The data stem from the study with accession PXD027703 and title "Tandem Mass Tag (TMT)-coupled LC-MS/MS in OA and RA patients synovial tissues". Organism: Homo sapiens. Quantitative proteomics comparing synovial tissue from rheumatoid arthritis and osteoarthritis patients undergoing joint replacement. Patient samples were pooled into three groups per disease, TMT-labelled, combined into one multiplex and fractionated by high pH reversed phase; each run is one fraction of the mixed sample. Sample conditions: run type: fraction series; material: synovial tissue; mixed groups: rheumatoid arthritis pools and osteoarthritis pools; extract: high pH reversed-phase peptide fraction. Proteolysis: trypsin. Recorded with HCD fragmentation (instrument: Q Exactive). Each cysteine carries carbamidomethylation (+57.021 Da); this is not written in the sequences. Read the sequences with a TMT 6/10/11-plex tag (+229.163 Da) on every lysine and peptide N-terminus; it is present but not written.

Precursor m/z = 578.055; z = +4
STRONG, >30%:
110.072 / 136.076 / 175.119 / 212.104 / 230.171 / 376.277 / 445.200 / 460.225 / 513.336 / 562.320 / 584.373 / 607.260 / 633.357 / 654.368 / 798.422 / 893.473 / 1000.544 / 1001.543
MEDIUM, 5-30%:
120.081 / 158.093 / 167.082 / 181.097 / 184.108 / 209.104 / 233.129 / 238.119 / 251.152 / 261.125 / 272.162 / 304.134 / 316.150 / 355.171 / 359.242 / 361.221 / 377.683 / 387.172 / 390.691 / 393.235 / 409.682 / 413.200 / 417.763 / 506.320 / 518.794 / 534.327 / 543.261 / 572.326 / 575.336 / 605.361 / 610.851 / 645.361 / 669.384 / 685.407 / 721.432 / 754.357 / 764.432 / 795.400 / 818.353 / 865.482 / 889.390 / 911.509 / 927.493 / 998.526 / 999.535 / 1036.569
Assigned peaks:
ion	m/z
b(3)	607.260
y(2)	513.336
y(3)	584.373
b(2)	460.225
intact tag	230.171
y(1)	376.277
immonium H	110.072
y(10)++	654.368
y(4)	721.432
b(3)-CH4SO	543.261
b(6)	889.390
y(4)++	361.221
y(5)++	417.763
y(8)++	575.336
b(5)	818.353
y(7)++	518.794
y(7)	1036.569
y(9)++	610.851
internal-LSD	316.150
internal-ALS	272.162
y(10)-H2O++	645.361
b(5)-CH4SO	754.357
Best candidate: DDM(+15.99)PNALSALSDLHAHK, probability 99%
Modified residues: oxidation on M3
Formula: C93[13C]8H163N25[15N]2O32S
Explained intensity: 44%
Source protein: Hemoglobin subunit alpha (HBA1, P69905)
Species: Homo sapiens